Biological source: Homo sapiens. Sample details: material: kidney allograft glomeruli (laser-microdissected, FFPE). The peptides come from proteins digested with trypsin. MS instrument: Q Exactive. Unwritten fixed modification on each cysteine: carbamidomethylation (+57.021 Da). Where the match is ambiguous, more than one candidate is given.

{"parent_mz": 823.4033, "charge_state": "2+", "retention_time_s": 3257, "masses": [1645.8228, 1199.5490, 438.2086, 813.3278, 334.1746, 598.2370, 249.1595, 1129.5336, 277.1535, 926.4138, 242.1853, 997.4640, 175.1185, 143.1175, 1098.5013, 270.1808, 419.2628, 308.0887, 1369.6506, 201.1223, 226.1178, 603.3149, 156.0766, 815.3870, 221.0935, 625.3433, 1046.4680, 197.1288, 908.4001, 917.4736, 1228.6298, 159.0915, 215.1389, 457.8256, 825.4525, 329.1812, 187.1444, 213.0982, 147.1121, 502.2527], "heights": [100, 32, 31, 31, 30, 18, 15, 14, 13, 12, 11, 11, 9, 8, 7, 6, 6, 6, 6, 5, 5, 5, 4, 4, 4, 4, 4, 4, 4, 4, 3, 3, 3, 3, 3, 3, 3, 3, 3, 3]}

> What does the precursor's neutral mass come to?
Result 1644.792 Da; calc: (m/z − 1.00728) × 2.

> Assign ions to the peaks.
y1 (156.0766), y2 (213.0982), y4 (438.2086), y5 (598.2370), y7 (813.3278), y8 (926.4138), y9 (997.4640), y10 (1098.5013), y11 (1199.5490), y13 (1369.6506), b2 (277.1535), b3 (334.1746), y8-H2O (908.4001), a2 (249.1595), internal-IT-CO (187.1444), internal-IT-H2O (197.1288), internal-LS (201.1223), internal-IT (215.1389), internal-YG (221.0935), internal-PQ (226.1178), internal-LSQ (329.1812)

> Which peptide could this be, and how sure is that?
LYGITTALSQCPQGH (99%)